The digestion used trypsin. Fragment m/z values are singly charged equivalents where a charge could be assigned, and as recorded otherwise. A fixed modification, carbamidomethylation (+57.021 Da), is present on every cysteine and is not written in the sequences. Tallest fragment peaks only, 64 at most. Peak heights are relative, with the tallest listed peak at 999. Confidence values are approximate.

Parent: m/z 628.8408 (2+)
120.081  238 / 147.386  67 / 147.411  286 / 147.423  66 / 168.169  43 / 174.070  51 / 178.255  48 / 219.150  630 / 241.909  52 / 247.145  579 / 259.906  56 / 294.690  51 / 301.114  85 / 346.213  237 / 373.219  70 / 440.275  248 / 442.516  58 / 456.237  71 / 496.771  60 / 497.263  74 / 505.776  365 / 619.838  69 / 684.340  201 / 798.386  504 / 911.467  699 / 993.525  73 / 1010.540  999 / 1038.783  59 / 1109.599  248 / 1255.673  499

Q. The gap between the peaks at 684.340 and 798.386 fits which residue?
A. The gap amounts to 114.046; the matching residue is asparagine (N) at residue mass 114.043.

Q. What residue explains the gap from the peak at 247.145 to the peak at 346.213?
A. The gap is 99.068, which matches valine (V), residue mass 99.068.

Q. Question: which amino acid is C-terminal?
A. Arginine (R).

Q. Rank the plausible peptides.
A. FVVLNEDHKR
Confidence: 99%
Not ruled out: none in contention

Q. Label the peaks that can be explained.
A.
y3	440.275
y5	684.340
y6	798.386
y7	911.467
y7++	456.237
y8	1010.540
y8++	505.776
y9	1109.599
b2	247.145
b3	346.213
y8-NH3	993.525
y8-H2O++	496.771
y8-NH3++	497.263
a2	219.150
parent-H2O++	619.838
immonium F	120.081

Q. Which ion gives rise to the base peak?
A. For m/z 1010.540, the assignment is y8: the last 8 residues (VLNEDHKR), charge 1+.

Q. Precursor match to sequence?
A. Error -0.2 ppm vs. calculated m/z 628.8409.

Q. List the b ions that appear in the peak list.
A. b2 and b3.

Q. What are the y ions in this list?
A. y3, y5, y6, y7, y8 and y9.